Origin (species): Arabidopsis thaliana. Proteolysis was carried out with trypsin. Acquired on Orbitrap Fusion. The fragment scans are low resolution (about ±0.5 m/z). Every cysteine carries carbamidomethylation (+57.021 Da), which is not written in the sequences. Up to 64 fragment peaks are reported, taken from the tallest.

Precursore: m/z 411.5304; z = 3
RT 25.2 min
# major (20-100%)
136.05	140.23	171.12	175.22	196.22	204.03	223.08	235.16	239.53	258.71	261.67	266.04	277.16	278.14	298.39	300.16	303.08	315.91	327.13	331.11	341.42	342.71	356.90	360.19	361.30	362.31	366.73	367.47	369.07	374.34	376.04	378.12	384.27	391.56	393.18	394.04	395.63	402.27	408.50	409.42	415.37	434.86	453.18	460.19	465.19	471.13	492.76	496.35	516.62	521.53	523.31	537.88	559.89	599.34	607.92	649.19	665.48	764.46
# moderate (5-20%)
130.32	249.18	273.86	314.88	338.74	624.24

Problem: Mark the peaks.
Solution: y1 +R 175.22 | y4 +PHS 496.35 | y5++ +R 327.13 | y6++ +E 391.56 | y7++ +S 434.86 | y8++ +Y 516.62 | y9++ +S 559.89 | b7++ 369.07 | Imm-Y 136.05

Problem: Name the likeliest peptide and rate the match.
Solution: {"GGSYSERPHSR": "firm"}

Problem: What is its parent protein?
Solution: Eukaryotic translation initiation factor 4B2 (EIF4B2, Q9SAD7), residues 480 to 490; the same sequence is also encoded elsewhere (other genes: 1).